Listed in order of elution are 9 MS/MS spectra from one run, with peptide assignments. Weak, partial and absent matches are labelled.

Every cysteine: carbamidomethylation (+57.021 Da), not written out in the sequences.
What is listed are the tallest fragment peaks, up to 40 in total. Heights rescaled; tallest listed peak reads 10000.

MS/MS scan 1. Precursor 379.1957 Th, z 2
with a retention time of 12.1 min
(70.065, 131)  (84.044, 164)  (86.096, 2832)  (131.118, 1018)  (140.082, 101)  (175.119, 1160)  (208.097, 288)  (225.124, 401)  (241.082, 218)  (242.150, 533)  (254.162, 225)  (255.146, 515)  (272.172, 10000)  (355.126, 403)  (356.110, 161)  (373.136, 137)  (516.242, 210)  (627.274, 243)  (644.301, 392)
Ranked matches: unassigned

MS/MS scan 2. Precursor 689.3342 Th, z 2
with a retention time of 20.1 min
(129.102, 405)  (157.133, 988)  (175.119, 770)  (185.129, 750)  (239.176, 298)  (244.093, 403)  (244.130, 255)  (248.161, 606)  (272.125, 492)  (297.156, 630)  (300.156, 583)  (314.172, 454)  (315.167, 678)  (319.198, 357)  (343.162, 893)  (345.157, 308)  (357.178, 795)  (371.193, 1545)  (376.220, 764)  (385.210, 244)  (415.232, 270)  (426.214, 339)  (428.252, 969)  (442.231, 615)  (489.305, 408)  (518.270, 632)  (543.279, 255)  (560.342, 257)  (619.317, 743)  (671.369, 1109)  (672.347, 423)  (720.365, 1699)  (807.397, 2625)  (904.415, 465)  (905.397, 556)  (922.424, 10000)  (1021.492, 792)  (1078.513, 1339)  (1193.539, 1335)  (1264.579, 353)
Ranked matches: unidentified

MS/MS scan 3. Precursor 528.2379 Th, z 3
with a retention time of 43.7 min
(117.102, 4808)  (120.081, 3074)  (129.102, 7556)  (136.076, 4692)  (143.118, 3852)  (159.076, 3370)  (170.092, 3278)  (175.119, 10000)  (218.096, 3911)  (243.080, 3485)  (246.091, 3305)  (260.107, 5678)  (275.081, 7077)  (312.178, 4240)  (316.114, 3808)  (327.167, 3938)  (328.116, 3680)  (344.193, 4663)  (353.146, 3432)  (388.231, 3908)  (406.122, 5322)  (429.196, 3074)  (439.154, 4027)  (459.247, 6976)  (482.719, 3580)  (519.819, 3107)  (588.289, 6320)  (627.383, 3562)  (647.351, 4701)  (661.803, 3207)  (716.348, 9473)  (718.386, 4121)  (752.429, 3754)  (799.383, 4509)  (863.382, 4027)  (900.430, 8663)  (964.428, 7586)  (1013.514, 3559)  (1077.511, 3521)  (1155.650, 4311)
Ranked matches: no reliable match
A peptide near this m/z would explain some peaks: VCNMLTM[Oxidation]QEFHR, 3+, precursor 527.90. Ions: y1 at 175.119, b2 at 260.107, y2 at 312.178, y3 at 459.247, y4 at 588.289, y5 at 716.348, y6 at 863.382, y7 at 964.428, y8 at 1077.511

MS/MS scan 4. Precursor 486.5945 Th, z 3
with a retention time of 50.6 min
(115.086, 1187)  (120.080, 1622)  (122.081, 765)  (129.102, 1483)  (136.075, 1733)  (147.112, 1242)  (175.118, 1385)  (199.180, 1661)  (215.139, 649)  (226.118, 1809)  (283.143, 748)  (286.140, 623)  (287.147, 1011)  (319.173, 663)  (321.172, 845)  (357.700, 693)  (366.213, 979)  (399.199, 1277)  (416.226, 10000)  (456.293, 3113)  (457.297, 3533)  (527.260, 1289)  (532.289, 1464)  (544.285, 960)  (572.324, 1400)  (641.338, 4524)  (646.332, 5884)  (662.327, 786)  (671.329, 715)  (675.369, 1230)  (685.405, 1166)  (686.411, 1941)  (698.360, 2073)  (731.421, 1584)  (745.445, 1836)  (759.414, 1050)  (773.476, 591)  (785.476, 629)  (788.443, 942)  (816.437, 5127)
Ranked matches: none found
A peptide near this m/z would explain some peaks: FRLDNLGPQPGSR, 3+, precursor 486.26. Ions: y1 at 175.118, y3 at 319.173, y4 at 416.226, b4 at 532.289, y5 at 544.285, y6 at 641.338, b5 at 646.332, y7 at 698.360, b6 at 759.414, b7 at 816.437

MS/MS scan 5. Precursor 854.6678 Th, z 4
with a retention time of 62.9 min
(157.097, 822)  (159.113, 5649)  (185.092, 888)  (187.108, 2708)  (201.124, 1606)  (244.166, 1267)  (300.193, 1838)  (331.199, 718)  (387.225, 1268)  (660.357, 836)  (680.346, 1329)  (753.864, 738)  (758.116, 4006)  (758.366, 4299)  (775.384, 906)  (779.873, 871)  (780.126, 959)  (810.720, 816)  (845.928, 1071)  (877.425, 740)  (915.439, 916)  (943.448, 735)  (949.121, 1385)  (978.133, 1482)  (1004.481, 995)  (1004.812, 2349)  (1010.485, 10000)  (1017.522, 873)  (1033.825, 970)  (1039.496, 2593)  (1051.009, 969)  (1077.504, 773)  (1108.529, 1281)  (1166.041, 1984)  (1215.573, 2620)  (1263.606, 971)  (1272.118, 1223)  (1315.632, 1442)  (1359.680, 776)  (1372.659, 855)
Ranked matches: not identified

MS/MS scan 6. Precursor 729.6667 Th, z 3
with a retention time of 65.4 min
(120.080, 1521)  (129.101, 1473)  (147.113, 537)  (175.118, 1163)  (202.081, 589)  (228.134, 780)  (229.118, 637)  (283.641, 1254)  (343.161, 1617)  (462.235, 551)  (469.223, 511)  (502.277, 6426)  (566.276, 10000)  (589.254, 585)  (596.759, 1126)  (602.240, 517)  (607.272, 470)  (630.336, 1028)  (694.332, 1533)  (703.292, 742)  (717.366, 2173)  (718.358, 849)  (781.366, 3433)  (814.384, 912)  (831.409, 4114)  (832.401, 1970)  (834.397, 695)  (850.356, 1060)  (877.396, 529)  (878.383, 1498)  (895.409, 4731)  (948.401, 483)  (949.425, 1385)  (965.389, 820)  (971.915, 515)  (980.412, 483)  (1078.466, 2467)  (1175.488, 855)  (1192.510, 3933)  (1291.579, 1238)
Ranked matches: unknown

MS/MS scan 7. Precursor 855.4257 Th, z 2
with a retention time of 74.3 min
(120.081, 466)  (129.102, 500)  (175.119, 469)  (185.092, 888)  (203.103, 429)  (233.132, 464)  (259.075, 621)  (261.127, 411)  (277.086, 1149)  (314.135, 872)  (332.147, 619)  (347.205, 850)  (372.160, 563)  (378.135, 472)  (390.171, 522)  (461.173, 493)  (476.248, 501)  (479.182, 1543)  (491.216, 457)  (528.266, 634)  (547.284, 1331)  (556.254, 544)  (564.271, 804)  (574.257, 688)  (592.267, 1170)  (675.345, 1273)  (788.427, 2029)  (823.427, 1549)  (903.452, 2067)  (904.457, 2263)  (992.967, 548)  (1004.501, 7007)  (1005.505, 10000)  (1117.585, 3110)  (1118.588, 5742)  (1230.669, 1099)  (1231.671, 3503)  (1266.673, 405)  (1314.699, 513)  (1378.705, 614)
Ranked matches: unknown
A peptide near this m/z would explain some peaks: TTEM[Oxidation]LITDLQAETAR, 2+, precursor 854.93. Ions: y1 at 175.119, b2 at 203.103, b3 at 332.147, y3 at 347.205, y4 at 476.248, b4 at 479.182, y5 at 547.284, b5 at 592.267, y6 at 675.345, y7 at 788.427, y8 at 903.452, y9 at 1004.501, y10 at 1117.585, y11 at 1230.669

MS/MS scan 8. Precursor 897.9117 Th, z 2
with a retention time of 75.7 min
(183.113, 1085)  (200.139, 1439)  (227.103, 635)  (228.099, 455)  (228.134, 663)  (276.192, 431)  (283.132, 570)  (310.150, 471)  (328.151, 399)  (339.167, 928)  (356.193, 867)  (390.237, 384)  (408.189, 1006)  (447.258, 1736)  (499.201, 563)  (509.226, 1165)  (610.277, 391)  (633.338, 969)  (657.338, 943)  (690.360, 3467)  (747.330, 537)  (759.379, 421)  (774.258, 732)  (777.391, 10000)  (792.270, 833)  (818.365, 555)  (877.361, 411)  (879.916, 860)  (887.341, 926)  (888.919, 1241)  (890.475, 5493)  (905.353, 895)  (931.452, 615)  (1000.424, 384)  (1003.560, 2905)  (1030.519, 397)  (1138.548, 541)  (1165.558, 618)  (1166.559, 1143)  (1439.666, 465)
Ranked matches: unassigned
A peptide near this m/z would explain some peaks: QVQCISFIAHTPETY, 2+, precursor 897.43. Ions: b2 at 228.134, b3 at 356.193, y4 at 509.226, y6 at 747.330, y7 at 818.365, y8 at 931.452, y10 at 1165.558

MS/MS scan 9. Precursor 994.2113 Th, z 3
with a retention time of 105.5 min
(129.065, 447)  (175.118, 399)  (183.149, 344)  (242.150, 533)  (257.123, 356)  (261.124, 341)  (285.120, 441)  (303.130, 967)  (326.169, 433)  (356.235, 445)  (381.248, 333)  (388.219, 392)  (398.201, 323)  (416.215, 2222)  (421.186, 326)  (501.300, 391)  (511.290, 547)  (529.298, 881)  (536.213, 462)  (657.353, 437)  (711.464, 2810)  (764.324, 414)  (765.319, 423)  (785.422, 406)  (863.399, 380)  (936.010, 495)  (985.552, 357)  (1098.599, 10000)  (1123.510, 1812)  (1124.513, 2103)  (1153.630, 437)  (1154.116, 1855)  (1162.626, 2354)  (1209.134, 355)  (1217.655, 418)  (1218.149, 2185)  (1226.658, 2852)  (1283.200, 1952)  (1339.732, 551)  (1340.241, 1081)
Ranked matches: no peptide assigned

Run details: Taxonomy: Lathyrus oleraceus. Experimental condition: material: chloroplast membrane fraction; extract: sucrose gradient membrane fraction, in-gel tryptic digest. The enzyme used for digestion was trypsin. The mass spectrometer was Orbitrap Eclipse.